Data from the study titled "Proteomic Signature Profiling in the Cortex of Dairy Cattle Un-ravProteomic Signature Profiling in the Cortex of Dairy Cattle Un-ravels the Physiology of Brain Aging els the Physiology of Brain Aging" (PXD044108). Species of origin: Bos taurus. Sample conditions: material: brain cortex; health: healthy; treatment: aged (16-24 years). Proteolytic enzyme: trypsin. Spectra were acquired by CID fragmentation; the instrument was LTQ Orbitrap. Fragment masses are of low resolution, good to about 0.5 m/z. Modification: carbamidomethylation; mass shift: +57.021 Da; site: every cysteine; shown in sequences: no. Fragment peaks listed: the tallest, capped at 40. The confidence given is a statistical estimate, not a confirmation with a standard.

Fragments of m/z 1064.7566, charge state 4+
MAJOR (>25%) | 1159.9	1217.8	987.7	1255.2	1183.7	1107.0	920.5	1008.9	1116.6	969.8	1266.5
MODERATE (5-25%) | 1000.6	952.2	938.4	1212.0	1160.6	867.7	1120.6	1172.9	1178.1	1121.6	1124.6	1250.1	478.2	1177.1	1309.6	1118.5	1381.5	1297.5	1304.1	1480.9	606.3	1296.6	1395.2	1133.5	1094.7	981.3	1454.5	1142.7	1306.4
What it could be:
1. GGSGAYITCAPFNPTTENVSTNIFPLLEDHTSEN[Deamidated]KTDEK (confidence 0.55)
2. GGSGAYITCAPFNPTTENVSTNIFPLLEDHTSENKTDEK with an M+1 precursor (confidence 0.10)
Neutral mass: 4254.997 Da
Peak assignments (top candidate): b7+ (606.3), b10+ (938.4), b19++ (969.8), y26+++ (987.7), y17++ (1008.9), y29+++ (1107.0), y19++ (1116.6), b22++ (1120.6), y20++ (1159.9), b23++ (1177.1), y32+++ (1217.8), y33+++ (1255.2), y22++ (1266.5), b13+ (1296.6), y34+++ (1309.6), y37+++ or y24++ (1381.5), y26++ (1480.9)